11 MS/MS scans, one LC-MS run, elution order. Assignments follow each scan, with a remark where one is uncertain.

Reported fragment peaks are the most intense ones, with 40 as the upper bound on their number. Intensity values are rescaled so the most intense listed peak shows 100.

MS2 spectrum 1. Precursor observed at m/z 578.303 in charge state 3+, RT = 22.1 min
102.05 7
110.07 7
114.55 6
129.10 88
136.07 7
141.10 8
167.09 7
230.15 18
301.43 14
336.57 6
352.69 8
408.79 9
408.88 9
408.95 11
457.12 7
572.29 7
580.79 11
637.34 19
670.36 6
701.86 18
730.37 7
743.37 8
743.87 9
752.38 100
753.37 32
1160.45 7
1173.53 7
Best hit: TKTEISE[Carbamidomethyl]TNRNINR, long shot
Precursor neutral mass: 1731.887 Da
Matched peaks:
102.05 → immonium E
230.15 → b2
580.79 → y9^2
637.34 → y10^2
701.86 → y11^2
743.37 → y12-H2O^2
743.87 → y12-NH3^2
752.38 → y12^2

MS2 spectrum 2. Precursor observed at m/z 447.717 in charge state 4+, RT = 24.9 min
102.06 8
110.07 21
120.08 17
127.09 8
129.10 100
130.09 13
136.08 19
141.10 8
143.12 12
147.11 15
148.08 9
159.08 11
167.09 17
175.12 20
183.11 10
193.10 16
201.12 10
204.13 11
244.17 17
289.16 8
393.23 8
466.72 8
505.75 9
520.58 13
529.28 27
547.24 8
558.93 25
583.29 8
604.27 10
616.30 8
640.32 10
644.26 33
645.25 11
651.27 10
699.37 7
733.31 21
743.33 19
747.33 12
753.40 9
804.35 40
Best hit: LDGRDAEVKAEE[Carbamidomethyl]ENR, long shot / LDGRDAEVKAEEE[Carbamidomethyl]NR, long shot / LDGRDAEVKAE[Carbamidomethyl]EENR, long shot
The peaks do not settle the modification site.
Precursor neutral mass: 1786.839 Da
Matched peaks under the best match:
102.06 → immonium E
175.12 → y1
201.12 → a2
289.16 → y2
466.72 → y7^2
520.58 → y13^3
558.93 → y14^3
604.27 → y4
616.30 → y10^2
733.31 → y5
804.35 → y6

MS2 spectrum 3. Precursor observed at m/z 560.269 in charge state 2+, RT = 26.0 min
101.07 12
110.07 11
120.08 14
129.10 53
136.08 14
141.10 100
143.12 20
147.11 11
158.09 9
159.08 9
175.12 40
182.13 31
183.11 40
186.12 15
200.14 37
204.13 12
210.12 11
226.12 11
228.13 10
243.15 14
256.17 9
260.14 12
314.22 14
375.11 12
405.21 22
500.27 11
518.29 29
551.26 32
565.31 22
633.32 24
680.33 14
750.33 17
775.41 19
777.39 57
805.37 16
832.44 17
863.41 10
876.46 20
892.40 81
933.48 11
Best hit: QVSD[Carbamidomethyl]DLTER, likely
Precursor neutral mass: 1118.523 Da
Matched peaks:
101.07 → a1
158.09 → y1-NH3
175.12 → y1
200.14 → a2
210.12 → b2-H2O
228.13 → b2
375.11 → internal SD[Carbamidomethyl]D
405.21 → y3
518.29 → y4
551.26 → parent-H2O^2
633.32 → y5
805.37 → y6
892.40 → y7

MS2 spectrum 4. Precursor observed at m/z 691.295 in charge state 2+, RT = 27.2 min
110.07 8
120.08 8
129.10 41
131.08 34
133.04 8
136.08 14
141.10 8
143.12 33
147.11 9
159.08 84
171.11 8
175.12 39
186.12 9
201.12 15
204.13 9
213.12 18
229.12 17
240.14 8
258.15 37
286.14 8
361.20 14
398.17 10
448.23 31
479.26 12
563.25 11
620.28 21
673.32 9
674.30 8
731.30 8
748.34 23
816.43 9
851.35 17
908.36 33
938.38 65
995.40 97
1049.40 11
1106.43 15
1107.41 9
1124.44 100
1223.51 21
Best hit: SAVESC[Carbamidomethyl]QD[Carbamidomethyl]SWR, likely
Precursor neutral mass: 1380.575 Da
Matched peaks:
131.08 → a2
133.04 → immonium C(cam)
143.12 → internal AV-CO
159.08 → b2
171.11 → internal AV
175.12 → y1
201.12 → internal VE-CO
229.12 → internal VE
240.14 → b3-H2O
258.15 → b3
361.20 → y2
448.23 → y3
620.28 → y4
731.30 → y5-NH3
748.34 → y5
908.36 → y6
995.40 → y7
1106.43 → y8-H2O
1107.41 → y8-NH3
1124.44 → y8
1223.51 → y9

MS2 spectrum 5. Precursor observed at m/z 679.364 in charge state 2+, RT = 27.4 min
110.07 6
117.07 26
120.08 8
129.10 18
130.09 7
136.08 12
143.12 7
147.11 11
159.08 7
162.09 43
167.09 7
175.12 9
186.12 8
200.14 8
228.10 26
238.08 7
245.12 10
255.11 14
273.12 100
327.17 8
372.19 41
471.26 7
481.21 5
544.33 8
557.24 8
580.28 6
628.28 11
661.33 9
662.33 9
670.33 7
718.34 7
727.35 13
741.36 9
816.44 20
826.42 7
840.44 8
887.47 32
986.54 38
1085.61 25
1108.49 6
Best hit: [Carbamidomethyl]-SQVVAGTNHFIK, likely
Precursor neutral mass: 1356.713 Da
Matched peaks:
110.07 → immonium H
117.07 → a1
120.08 → immonium F
129.10 → y1-H2O
130.09 → y1-NH3
147.11 → y1
159.08 → internal GT
245.12 → a2
255.11 → b2-H2O
273.12 → b2
372.19 → b3
471.26 → b4
544.33 → y4
816.44 → y7
887.47 → y8
986.54 → y9
1085.61 → y10

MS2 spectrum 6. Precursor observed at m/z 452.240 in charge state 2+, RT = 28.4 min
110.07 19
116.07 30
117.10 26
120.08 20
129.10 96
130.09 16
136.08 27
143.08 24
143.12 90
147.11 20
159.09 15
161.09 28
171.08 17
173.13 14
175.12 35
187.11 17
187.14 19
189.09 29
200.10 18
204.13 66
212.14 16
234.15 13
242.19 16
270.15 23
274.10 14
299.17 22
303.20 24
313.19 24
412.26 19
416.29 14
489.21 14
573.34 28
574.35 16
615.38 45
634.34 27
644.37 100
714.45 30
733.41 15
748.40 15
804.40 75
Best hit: VC[Carbamidomethyl]AD[Carbamidomethyl]LIR, likely
Precursor neutral mass: 902.465 Da
Matched peaks:
175.12 → y1
573.34 → y4
644.37 → y5
804.40 → y6

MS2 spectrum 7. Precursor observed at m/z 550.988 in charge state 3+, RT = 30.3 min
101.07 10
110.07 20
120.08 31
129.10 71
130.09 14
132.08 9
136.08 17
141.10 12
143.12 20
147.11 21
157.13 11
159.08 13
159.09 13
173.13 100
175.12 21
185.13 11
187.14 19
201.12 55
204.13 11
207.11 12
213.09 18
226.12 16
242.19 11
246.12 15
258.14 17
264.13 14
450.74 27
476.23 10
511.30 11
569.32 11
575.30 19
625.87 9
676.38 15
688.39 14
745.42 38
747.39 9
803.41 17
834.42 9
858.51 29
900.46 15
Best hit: SLVTLD[Carbamidomethyl]GGKLVHVQK, long shot / SLVTLDGGK[Carbamidomethyl]LVHVQK, long shot
The peaks do not settle the modification site.
Precursor neutral mass: 1649.942 Da
Matched peaks under the best match:
101.07 → immonium Q
110.07 → immonium H
129.10 → y1-H2O
130.09 → y1-NH3
147.11 → y1
173.13 → a2
201.12 → b2
258.14 → y2-NH3
511.30 → y4
569.32 → y10^2
625.87 → y11^2
676.38 → y12^2

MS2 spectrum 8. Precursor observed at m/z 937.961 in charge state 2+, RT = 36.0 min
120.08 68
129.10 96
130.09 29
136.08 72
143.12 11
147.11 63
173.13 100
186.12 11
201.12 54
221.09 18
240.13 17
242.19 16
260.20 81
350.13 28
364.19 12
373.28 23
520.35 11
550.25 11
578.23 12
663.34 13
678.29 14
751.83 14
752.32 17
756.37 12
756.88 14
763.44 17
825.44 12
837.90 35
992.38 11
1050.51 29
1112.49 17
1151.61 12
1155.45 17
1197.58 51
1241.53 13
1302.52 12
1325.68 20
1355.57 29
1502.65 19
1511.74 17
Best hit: SIYGEKFD[Carbamidomethyl]DENFILK, toss-up / SIYGEKFDD[Carbamidomethyl]ENFILK, long shot
The peaks do not settle the modification site.
Precursor neutral mass: 1873.907 Da
Matched peaks under the best match:
120.08 → immonium F
129.10 → y1-H2O
130.09 → y1-NH3
136.08 → immonium Y
147.11 → y1
173.13 → a2
201.12 → b2
221.09 → internal YG
242.19 → y2-H2O
260.20 → y2
350.13 → internal YGE
364.19 → b3
373.28 → y3
520.35 → y4
550.25 → b5
663.34 → y10^2
678.29 → b11^2
751.83 → b12^2
752.32 → b12^2 isotope
756.37 → y12^2
756.88 → y12^2 isotope
763.44 → y6
837.90 → y13^2
1050.51 → y8
1112.49 → b9
1197.58 → y9
1241.53 → b10
1325.68 → y10
1355.57 → b11
1502.65 → b12
1511.74 → y12

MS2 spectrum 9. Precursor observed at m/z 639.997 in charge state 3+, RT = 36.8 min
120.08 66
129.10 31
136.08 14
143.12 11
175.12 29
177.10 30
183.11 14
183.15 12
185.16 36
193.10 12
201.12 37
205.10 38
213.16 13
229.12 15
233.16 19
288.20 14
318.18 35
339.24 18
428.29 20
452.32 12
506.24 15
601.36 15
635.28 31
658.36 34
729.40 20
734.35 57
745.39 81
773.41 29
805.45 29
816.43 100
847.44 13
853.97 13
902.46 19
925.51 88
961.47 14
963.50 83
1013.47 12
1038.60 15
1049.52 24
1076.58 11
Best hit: AFHGLAAETDVPFSEVVK via the M+1 peak, toss-up / PEPHGPVAVGQFHRSFR, long shot
The fragments do not clearly separate these candidates.
Precursor neutral mass: 1916.969 Da (M+1 peak)
Matched peaks under the best match:
120.08 → immonium F
129.10 → y1-H2O
805.45 → y7
1013.47 → b10

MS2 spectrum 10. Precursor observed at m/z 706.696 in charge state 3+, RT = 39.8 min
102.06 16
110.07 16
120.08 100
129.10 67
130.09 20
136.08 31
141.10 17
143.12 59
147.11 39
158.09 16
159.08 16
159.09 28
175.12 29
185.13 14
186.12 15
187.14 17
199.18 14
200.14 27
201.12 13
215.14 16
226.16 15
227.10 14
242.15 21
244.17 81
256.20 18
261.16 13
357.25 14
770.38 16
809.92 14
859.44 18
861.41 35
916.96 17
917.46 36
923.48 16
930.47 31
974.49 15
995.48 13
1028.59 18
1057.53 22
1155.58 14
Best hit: [Carbamidomethyl]-KFLDGNELTLADC[Carbamidomethyl]NLLPK, long shot / KFLD[Carbamidomethyl]GNELTLADC[Carbamidomethyl]NLLPK, long shot / KFLDGNE[Carbamidomethyl]LTLADC[Carbamidomethyl]NLLPK, long shot
The peaks do not settle the modification site.
Precursor neutral mass: 2117.066 Da
Matched peaks under the best match:
102.06 → immonium E
120.08 → immonium F
129.10 → y1-H2O
130.09 → y1-NH3
147.11 → y1
158.09 → b2-H2O^2
185.13 → internal LA
186.12 → b1
187.14 → internal LT-CO
215.14 → internal LT
226.16 → y2-H2O
244.17 → y2
261.16 → internal FL
357.25 → y3
859.44 → y7
861.41 → b7
930.47 → y8
974.49 → b8
1057.53 → b9-H2O

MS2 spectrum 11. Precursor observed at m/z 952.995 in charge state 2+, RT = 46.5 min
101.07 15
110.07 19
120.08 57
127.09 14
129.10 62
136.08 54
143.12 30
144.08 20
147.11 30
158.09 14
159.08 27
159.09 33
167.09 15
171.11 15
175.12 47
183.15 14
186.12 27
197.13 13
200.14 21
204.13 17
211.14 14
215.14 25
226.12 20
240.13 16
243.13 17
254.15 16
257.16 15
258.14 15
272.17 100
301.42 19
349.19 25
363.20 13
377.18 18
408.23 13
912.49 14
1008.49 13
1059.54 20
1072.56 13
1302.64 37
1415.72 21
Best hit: VGGYILGE[Carbamidomethyl]FGNLIAGDPR, toss-up
Precursor neutral mass: 1903.975 Da
Matched peaks:
120.08 → immonium F
129.10 → a2
136.08 → immonium Y
143.12 → internal LG-CO
158.09 → y1-NH3
171.11 → internal LG
175.12 → y1
186.12 → a3
272.17 → y2
349.19 → a4
377.18 → b4
912.49 → y9
1059.54 → y10
1302.64 → y12
1415.72 → y13

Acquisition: organism=Equus caballus. Sample details: material: embryo (conceptus). Digested with trypsin. Peptides were fragmented with HCD and the spectra were recorded on Q Exactive HF.